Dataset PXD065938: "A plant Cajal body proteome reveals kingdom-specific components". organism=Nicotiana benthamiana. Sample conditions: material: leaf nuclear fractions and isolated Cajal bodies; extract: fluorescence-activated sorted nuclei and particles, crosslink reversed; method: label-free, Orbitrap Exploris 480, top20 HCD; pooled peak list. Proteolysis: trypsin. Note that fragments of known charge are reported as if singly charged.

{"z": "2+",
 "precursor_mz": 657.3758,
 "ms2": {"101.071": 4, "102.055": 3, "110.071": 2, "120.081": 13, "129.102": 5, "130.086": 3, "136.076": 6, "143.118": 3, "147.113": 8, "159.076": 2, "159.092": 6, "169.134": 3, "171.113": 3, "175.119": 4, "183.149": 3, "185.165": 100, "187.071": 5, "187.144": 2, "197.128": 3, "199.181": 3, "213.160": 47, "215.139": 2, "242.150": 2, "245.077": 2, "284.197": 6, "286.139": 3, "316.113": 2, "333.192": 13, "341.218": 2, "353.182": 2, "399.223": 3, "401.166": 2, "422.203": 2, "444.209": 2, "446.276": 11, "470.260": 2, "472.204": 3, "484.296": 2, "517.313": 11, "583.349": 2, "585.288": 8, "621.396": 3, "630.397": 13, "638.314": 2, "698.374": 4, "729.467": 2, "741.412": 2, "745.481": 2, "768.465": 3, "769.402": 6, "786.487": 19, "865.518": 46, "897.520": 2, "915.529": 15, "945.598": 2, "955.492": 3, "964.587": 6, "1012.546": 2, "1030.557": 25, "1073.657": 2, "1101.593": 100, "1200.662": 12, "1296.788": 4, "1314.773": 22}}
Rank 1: IVADEGVLALWK (0.99)
Calculated mass: 1312.7391 Da | Mass error: -1.6 ppm | Intensity explained: 72% | Backbone bonds with an ion: 11 of 11 | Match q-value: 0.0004 | Precursor neutral mass: 1312.737 Da | Residues whose order the peaks leave open: none
Assigned peaks:
185.17,a2
1101.59,y10
213.16,b2
1030.56,y9
786.49,y7
915.53,y8
333.19,y2
630.40,y5
1200.66,y11
517.31,y4
446.28,y3
147.11,y1
585.29,b6
284.20,b3
159.09,imm(W)
129.10,y1-H2O
187.07,int AD
171.11,int VA
286.14,int VAD
130.09,y1-NH3
102.06,imm(E)
143.12,int VA-CO
399.22,b4
316.11,int ADE
729.47,y6
1012.55,y9-H2O
341.22,int GVLA
897.52,y8-H2O
401.17,int DEGV
159.08,int AD-CO
245.08,int DE